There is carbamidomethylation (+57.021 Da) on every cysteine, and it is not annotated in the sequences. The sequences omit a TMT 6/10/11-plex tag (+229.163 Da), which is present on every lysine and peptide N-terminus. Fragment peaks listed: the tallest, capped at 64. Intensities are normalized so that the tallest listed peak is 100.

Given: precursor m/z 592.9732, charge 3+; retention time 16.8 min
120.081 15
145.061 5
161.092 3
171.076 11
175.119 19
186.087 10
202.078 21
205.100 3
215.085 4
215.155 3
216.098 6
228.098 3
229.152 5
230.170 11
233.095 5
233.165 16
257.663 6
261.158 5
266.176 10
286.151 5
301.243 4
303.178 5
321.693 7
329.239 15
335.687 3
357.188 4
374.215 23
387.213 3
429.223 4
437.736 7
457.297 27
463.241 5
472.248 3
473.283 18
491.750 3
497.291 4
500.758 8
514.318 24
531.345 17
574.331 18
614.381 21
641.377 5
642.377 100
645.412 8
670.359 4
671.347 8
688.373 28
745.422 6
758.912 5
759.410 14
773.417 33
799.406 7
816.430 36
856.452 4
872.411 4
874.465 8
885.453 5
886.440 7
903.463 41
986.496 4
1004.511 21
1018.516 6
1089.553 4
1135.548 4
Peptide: VQGQMTSGANTVAQR
Confidence in the match: 90%
Other candidates: n/a
Mods: only the fixed ones
Monoisotopic mass: 1775.9151 Da
Precursor mass error: -9.8 ppm
Explained intensity: 76%
Bond coverage: 14 of 14
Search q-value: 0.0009
Neutral mass: 1775.898 Da
Ion assignments: 145.061 internal SG, 175.119 y1, 186.087 internal QG, 205.100 internal MT-CO, 215.085 internal MT-H2O, 216.098 internal NT, 230.170 whole tag, 233.095 internal MT, 286.151 y2-NH3, 301.243 a1, 303.178 y2, 329.239 b1, 335.687 y6-H2O²⁺, 357.188 y3-NH3, 374.215 y3, 457.297 b2, 473.283 y4, 497.291 b3-NH3, 514.318 b3, 574.331 y5, 614.381 a4, 642.377 b4, 670.359 y6-H2O, 671.347 y6-NH3, 688.373 y6, 745.422 a5, 759.410 y7, 773.417 b5, 799.406 y8-NH3, 816.430 y8, 856.452 b6-H2O, 874.465 b6, 885.453 y9-H2O, 886.440 y9-NH3, 903.463 y9, 986.496 y10-H2O, 1004.511 y10, 1018.516 b8, 1089.553 b9, 1135.548 y11

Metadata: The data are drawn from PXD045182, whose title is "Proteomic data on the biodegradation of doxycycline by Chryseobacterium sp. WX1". The biological source of the sample is Chryseobacterium sp. P567. The sample: strain: WX1; material: cells; time: 24 h; medium: doxycycline degradation medium. The protease here was trypsin. The measurements used Orbitrap Exploris 480 as the mass spectrometer and HCD for fragmentation.